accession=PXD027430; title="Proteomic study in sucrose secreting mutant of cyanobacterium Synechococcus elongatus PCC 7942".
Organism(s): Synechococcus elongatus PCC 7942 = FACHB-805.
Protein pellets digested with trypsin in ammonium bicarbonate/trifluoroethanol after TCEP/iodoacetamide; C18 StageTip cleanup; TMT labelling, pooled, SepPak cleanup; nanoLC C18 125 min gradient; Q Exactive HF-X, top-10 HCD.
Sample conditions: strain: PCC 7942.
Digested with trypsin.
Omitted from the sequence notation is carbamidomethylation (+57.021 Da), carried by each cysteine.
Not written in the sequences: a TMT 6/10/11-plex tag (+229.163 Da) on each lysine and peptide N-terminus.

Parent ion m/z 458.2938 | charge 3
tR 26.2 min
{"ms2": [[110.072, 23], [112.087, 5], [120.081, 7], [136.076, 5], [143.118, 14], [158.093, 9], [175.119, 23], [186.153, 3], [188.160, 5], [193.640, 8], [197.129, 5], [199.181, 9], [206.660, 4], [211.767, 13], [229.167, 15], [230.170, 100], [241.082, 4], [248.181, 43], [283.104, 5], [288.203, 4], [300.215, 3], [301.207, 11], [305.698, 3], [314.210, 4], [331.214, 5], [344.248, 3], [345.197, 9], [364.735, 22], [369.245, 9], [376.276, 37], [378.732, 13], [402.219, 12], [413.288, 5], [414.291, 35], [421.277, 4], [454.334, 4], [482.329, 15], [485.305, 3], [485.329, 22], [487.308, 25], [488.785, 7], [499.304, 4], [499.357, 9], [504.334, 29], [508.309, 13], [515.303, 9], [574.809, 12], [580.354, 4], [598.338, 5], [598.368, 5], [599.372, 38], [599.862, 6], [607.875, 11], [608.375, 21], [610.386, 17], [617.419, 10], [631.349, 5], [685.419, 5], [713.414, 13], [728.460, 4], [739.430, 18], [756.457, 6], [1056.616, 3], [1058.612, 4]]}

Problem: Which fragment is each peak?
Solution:
112.087: R-NH3 immonium
193.640: b1++
230.170: tag ion
305.698: b3-NH3++
314.210: b3++
376.276: y1
378.732: b4++
482.329: b2-NH3
485.305: y6-H2O++
487.308: y2-NH3
499.304: b6++
499.357: b2
504.334: y2
610.386: b3-NH3
617.419: y3
728.460: a4
739.430: b4-NH3
756.457: b4

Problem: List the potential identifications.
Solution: RLQELQK
Assignment confidence: confident, 99%
Also possible: nothing close

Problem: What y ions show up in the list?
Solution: y1, y2 and y3.

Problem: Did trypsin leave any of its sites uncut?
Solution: 1 (after R1).

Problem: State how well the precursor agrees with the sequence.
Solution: Calculated m/z 458.2941 implies an error of -0.6 ppm.

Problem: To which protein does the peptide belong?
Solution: Large ribosomal subunit protein uL1 (rplA, Q31QK4), residues 8 to 14 (not unique: other genes encoding it, 1).